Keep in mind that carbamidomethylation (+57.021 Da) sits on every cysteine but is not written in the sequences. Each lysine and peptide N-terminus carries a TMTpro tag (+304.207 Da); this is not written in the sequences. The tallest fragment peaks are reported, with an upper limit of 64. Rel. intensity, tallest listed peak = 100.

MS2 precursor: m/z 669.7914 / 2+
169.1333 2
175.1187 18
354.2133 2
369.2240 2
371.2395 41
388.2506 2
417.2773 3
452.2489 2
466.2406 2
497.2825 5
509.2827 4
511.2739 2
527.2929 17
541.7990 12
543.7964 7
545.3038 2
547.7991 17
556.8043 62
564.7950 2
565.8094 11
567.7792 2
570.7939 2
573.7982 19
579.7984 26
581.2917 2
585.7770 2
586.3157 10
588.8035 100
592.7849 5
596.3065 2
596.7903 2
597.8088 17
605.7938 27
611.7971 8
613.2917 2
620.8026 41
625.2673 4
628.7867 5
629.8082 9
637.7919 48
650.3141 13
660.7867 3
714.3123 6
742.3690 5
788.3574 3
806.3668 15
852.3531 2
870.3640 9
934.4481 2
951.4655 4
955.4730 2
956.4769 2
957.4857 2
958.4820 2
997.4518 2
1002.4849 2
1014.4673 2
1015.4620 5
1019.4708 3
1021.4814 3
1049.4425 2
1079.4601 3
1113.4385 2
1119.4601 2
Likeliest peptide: M[+15.9949]M[+15.9949]DSS[+79.9663]PVR (high) or M[+15.9949]M[+15.9949]DS[+79.9663]SPVR (very low)
Modified residues: oxidation on M1, oxidation on M2 and phosphorylation on S5
Formula: C44[13C]7H89N12[15N]2O21PS2
Error: +0.1 ppm
Backbone bonds with an ion: 4 of 7
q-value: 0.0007
Species: Homo sapiens
Peak labels (top candidate):
y1	175.1187
y3	371.2395
y5	625.2673
b1	452.2489
b3	714.3123
y3-NH3	354.2133
y5-H3PO4	527.2929
b3-CH4SO	650.3141
b5-H3PO4	870.3640
precursor-H3PO4 2+	620.8026
precursor-CH4SO 2+	637.7919
precursor-H2O 2+	660.7867

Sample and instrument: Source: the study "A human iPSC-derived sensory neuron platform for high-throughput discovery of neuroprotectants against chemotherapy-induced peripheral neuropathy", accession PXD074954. The sample was sourced from Homo sapiens. Conditions of this sample: run type: fraction series; extract: Fe-NTA phosphopeptide enrichment; fraction: 14. Digest: trypsin. MS2 spectra: HCD, acquired on Orbitrap Ascend.